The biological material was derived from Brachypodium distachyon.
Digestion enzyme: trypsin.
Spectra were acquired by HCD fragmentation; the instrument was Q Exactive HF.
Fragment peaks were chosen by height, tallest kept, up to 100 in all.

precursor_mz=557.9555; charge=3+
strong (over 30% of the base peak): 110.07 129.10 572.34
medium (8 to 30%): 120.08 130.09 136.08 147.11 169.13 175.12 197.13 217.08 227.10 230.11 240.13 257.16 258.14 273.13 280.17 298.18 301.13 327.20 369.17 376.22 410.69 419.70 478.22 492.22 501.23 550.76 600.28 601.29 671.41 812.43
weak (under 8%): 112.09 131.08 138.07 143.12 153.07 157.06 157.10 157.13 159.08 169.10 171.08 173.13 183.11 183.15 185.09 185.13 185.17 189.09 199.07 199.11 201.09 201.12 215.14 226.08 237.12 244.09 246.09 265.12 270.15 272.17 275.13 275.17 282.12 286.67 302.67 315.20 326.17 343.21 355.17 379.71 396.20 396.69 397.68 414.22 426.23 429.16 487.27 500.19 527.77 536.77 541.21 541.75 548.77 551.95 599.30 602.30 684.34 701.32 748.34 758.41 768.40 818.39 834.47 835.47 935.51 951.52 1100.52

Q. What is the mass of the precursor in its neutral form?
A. Mass (neutral) 1670.845 Da, computed as (m/z − 1.00728) × 3.

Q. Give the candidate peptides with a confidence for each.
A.
  HYIGEHTYVPVTQK (0.99)

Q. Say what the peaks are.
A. {"y(1)": 147.11, "y(2)": 275.17, "y(3)": 376.22, "y(5)": 572.34, "y(5)^2": 286.67, "y(6)": 671.41, "y(7)": 834.47, "y(8)": 935.51, "b(2)": 301.13, "b(3)": 414.22, "b(5)": 600.28, "b(6)^2": 369.17, "b(7)^2": 419.70, "b(8)^2": 501.23, "b(9)": 1100.52, "b(9)^2": 550.76, "b(10)^2": 599.30, "y(1)-H2O": 129.10, "y(1)-NH3": 130.09, "y(2)-H2O": 257.16, "y(2)-NH3": 258.14, "y(6)-H2O^2": 327.20, "b(3)-H2O": 396.20, "b(7)-H2O^2": 410.69, "b(8)-H2O^2": 492.22, "b(9)-H2O^2": 541.75, "a(2)": 273.13, "prec-H2O^3": 551.95, "internal VP-CO": 169.13, "internal VT-CO": 173.13, "internal VT-H2O": 183.11, "internal VP": 197.13, "internal VT": 201.12, "internal TQ": 230.11, "internal TY-CO": 237.12, "internal TY": 265.12, "internal PVT-H2O": 280.17, "internal PVT": 298.18, "internal PVTQ": 426.23, "imm. H": 110.07, "imm. Y": 136.08, "y(7)+i": 835.47}

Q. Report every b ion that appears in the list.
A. b2, b3, b5, b6, b7, b8, b9 and b10.